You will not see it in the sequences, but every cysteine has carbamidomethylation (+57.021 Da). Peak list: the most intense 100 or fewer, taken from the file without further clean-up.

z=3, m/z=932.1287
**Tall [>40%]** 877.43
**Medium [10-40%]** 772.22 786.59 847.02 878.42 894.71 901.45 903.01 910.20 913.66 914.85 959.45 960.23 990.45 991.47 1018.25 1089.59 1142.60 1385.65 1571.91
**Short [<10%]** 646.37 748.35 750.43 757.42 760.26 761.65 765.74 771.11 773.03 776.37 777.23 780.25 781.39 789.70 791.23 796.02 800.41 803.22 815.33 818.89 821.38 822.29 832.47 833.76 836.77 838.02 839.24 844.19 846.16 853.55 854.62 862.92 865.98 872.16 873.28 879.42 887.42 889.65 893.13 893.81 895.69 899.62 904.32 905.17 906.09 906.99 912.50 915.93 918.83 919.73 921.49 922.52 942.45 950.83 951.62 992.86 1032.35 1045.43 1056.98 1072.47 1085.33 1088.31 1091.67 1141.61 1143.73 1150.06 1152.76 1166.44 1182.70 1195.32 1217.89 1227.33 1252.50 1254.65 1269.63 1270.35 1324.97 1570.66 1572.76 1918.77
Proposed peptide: LLRDDFPQANDFGSEVIPGATSIGM[+15.9949]K (highly likely)
Molecular formula: C122H192N32O41S
Share of listed intensity explained: 32%
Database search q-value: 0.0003
Observed mass: 2793.364 Da
Residues whose order the peaks leave open: L1-D5, P7-E15, P18-S22, I23-K26
Identified fragments: 760.26 b6, 853.55 b15²⁺, 877.43 y9, 878.42 y9 M+1, 894.71 y25³⁺ or b16-NH3²⁺, 903.01 b16²⁺, 950.83 b17-H2O²⁺ or b17-NH3²⁺, 959.45 b17²⁺, 990.45 y10, 1018.25 y20²⁺, 1089.59 y11, 1091.67 y21²⁺, 1142.60 a10, 1166.44 b22²⁺

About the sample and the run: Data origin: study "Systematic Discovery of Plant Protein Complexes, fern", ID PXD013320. Species: Ceratopteris richardii. Conditions of this sample: run type: fraction series; material: frond extract; extract: native extract, size exclusion chromatography. Proteolytic enzyme: trypsin. Acquisition instrument: Orbitrap Fusion. The fragment scans are low resolution (about ±0.5 m/z).